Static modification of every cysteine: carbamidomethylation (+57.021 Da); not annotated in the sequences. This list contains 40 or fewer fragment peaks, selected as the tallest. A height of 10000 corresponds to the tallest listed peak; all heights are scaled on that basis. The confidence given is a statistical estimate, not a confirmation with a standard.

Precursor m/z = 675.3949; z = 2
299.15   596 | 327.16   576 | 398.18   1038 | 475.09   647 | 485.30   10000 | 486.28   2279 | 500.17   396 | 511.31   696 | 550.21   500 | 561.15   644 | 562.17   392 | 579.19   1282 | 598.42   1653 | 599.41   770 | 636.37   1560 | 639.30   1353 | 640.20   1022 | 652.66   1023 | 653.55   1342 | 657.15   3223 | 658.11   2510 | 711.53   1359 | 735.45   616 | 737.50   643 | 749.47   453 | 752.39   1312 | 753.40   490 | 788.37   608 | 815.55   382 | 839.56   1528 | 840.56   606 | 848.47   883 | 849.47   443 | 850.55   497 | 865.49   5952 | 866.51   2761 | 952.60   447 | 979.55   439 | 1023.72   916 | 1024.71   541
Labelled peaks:
y4: 485.30
y5: 598.42
y6: 711.53
y7: 839.56
y8: 952.60
y9: 1023.72
b2: 327.16
b3: 398.18
b4: 511.31
b5: 639.30
b6: 752.39
b7: 865.49
b6-NH3: 735.45
b7-NH3: 848.47
a2: 299.15
y4 isotope: 486.28
y5 isotope: 599.41
b6 isotope: 753.40
y7 isotope: 840.56
b7-NH3 isotope: 849.47
b7 isotope: 866.51
y9 isotope: 1024.71
Sequence: YYALQLLPLQK
How sure: 99%
Formula: C66H104N14O16 | Precursor error: -0.2 ppm | Matched intensity: 68% | Cleavages seen: 6 of 10 | Order taken from the database: P8-K11

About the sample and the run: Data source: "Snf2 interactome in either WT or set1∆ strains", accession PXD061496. Derived from Saccharomyces cerevisiae. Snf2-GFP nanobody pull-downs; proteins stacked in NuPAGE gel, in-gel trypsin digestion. Sample details: material: Snf2-GFP affinity purification; extract: GFP nanobody pull-down, in-gel trypsin digest. Digestion: trypsin. Analysis was carried out on Orbitrap Fusion. Fragment masses are of low resolution, good to about 0.5 m/z.